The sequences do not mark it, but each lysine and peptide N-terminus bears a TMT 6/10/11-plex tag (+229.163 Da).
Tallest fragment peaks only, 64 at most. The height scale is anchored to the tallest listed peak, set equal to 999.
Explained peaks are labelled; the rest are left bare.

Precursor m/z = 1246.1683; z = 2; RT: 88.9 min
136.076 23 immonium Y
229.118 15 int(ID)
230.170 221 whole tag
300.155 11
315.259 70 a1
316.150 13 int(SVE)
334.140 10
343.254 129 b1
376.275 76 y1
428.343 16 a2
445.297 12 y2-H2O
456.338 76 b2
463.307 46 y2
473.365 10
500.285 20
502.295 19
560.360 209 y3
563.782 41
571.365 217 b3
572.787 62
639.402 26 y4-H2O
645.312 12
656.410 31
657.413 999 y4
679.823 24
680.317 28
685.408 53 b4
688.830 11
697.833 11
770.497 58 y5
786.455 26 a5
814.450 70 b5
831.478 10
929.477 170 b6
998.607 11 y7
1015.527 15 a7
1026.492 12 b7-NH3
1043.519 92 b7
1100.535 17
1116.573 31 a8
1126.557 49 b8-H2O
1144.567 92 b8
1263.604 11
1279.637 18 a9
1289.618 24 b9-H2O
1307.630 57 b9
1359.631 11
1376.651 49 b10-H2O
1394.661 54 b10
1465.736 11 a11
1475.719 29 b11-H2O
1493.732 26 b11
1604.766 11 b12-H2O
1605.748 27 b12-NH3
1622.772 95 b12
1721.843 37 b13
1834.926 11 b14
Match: IIDNEDNTYSVEVIPPSK
Estimated probability: 99%
Molecular formula: C105[13C]8H181N23[15N]2O37
Theoretical neutral mass: 2490.3259 Da
Organism: Drosophila melanogaster

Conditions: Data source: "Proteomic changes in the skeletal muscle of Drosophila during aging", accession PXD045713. Sample species: Drosophila melanogaster. Conditions of this sample: run type: fraction series; strain: w1118; material: thorax (skeletal muscle), male; mixed conditions: age 1 week and 8 weeks; fraction: 12. Cleavage enzyme: trypsin. The peptide ions were fragmented by HCD; the mass spectrometer was Orbitrap Fusion.